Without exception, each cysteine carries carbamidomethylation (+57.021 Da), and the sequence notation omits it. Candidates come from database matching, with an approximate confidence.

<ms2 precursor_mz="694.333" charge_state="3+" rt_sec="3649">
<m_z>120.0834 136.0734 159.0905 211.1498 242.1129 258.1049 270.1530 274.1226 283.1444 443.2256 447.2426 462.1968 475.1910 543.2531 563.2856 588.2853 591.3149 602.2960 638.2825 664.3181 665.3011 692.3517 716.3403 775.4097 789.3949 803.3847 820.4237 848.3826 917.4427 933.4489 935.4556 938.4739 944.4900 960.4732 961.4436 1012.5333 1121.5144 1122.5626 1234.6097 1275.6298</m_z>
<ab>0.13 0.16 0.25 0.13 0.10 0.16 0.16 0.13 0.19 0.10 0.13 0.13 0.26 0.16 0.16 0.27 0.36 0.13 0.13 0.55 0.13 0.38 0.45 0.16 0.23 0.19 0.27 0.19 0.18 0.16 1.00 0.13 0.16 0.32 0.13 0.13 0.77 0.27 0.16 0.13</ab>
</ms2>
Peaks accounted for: 591.31 (y5) | 692.35 (y6) | 820.42 (y7) | 935.46 (y8) | 1121.51 (y9) | 1234.61 (y10) | 274.12 (b2) | 475.19 (b4) | 588.29 (b5) | 716.34 (b6) | 960.47 (b8) | 803.38 (y7-NH3) | 917.44 (y8-H2O) | 443.23 (internal SNIQ) | 543.25 (internal LWDQ) | 159.09 (imm(W))
Candidates, best first: {"LCSNIQMLWDQTSSEIR": "very strong, 99%"}
Mods: only the fixed ones | Chemical formula: C87H141N25O30S2 | Calculated mass: 2079.9718 Da | Share of listed intensity explained: 56% | Bonds covered: 10 of 16 | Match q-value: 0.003 | Precursor neutral mass: 2079.977 Da | Order not shown by the fragments: L1-C2, S3-N4, S13-R17

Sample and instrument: Peptides were produced with trypsin as the protease.